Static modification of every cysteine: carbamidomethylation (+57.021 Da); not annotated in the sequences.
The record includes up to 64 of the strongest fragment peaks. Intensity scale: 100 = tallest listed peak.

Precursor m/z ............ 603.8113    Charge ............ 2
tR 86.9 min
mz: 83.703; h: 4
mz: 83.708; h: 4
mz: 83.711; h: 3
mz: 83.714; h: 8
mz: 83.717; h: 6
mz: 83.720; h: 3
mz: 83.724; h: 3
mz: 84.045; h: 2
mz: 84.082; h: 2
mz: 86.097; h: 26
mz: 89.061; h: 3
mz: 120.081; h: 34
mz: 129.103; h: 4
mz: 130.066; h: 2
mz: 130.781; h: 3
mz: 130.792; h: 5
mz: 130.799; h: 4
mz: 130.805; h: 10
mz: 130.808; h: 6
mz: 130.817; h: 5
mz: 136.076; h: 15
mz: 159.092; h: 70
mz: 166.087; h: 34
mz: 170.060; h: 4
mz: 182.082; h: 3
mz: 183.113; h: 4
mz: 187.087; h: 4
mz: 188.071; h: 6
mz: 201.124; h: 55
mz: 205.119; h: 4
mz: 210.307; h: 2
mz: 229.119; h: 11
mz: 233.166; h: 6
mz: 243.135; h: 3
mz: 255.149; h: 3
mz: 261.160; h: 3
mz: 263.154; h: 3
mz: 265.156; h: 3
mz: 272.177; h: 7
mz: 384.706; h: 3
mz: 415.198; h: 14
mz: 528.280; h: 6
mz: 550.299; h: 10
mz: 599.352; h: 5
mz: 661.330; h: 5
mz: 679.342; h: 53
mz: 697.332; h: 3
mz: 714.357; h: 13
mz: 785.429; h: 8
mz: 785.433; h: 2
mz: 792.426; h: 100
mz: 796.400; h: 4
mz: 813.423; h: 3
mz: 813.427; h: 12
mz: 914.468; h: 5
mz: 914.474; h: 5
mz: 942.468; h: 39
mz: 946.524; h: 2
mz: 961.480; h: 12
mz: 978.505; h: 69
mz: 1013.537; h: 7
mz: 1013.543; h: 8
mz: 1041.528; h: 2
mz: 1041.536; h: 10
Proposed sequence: DLWLEREVF [0.99]
Chemical formula: C57H83N13O16 | Share of listed intensity explained: 75% | Bond coverage: 7 of 8 | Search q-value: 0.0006 | Organism: Homo sapiens | Stretches of unproven order: D1-L2
Annotated peaks:
Imm-E-H2O: 84.045
Imm-L/I: 86.097
Imm-F: 120.081
Imm-W: 159.092
y1: 166.087
a2: 201.124
b2: 229.119
internal LE: 243.135
y2: 265.156
b3: 415.198
b4: 528.280
y4: 550.299
y5-H2O: 661.330
y5: 679.342
a6: 785.433
y6: 792.426
b6-NH3: 796.400
b6: 813.427
a7: 914.474
b7: 942.468
y7-NH3: 961.480
y7: 978.505
a8: 1013.543
b8: 1041.536

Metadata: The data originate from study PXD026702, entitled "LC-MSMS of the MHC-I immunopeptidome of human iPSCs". Sampled organism(s): Homo sapiens. Recorded for this sample: strain: Fibro-iPSC; material: cells; treatment: interferon gamma; dose: 40 ng/mL; time: 72 hours; extract: MHC class I immunoprecipitation (W6/32). Digestion enzyme: none used. Mass spectrometer: Q Exactive HF.